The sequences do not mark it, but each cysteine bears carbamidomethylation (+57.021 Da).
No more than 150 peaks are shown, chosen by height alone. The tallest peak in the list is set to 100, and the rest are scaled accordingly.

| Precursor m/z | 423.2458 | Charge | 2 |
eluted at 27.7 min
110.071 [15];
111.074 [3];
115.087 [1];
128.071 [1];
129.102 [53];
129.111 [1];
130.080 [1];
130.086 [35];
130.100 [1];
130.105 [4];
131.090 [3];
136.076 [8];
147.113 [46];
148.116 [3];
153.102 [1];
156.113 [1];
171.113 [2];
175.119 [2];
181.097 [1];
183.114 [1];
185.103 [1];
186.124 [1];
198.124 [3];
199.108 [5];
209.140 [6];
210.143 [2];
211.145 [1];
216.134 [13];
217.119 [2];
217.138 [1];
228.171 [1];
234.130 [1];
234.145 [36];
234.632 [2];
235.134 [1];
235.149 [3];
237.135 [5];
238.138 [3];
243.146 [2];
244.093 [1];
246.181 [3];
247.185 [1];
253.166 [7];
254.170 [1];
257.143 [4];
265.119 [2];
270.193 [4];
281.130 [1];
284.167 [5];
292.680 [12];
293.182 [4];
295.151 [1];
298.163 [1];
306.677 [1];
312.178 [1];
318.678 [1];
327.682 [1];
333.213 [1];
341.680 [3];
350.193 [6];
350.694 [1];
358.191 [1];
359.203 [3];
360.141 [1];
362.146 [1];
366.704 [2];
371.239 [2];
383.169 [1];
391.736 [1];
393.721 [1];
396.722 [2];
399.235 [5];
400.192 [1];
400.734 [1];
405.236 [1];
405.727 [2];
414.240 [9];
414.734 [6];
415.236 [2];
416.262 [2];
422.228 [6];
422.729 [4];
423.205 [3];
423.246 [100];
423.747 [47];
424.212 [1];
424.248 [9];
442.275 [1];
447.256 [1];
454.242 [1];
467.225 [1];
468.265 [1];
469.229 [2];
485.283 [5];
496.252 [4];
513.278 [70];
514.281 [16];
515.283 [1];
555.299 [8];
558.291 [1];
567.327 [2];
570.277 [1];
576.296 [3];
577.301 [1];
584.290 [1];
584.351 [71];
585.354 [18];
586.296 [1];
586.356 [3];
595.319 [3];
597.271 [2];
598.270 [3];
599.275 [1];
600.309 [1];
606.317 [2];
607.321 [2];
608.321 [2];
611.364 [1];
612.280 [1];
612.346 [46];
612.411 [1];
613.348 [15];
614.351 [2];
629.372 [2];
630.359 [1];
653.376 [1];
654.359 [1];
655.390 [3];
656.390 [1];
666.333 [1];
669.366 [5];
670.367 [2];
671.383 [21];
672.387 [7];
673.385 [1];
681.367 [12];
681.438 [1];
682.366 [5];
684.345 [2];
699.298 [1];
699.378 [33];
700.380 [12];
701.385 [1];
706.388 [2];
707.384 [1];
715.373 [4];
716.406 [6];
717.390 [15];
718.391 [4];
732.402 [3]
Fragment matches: 129.102 = y1-18; 130.086 = y1-17; 131.090 = y1-17 M+1; 147.113 = y1; 148.116 = y1 M+1; 216.134 = y2-18; 217.119 = y2-17; 217.138 = y2-18 M+1; 234.145 = y2; 235.149 = y2 M+1; 244.093 = EN internal; 253.166 = b2-17; 254.170 = b2-17 M+1; 257.143 = b4(2+); 270.193 = b2; 298.163 = b5-17(2+); 306.677 = b5(2+); 333.213 = y3; 341.680 = b6-17(2+); 350.193 = b6(2+); 350.694 = b6(2+) M+1; 358.191 = y6-17(2+); 366.704 = y6(2+); 371.239 = a3; 399.235 = b3; 400.192 = REN internal; 414.240 = precursor-18(2+); 414.734 = precursor-17(2+); 415.236 = precursor-17(2+) M+1; 423.246 = precursor(2+); 423.747 = precursor(2+) M+1; 424.248 = precursor(2+) M+2; 447.256 = y4; 485.283 = a4; 496.252 = b4-17; 513.278 = b4; 514.281 = b4 M+1; 515.283 = b4 M+2; 558.291 = y5-18; 576.296 = y5; 577.301 = y5 M+1; 584.351 = a5; 585.354 = a5 M+1; 586.356 = a5 M+2; 595.319 = b5-17; 612.346 = b5; 613.348 = b5 M+1; 614.351 = b5 M+2; 671.383 = a6; 672.387 = a6 M+1; 673.385 = a6 M+2; 681.367 = b6-18; 682.366 = b6-18 M+1; 699.378 = b6; 700.380 = b6 M+1; 701.385 = b6 M+2; 715.373 = y6-17; 732.402 = y6
Peptide candidates:
1. IRENVSK [99%]
Monoisotopic mass: 844.4767 Da
Precursor error: +0.5 ppm
Share of listed intensity explained: 77%
Backbone bonds with an ion: 6 of 6
Organism: Dehalobacter restrictus
Residues whose order the peaks leave open: none

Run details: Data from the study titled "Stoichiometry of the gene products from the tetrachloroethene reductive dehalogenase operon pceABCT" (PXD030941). Biological source: Dehalobacter restrictus. The digest was prepared with trypsin. Peptides were fragmented with HCD and the spectra were recorded on Orbitrap Exploris 480.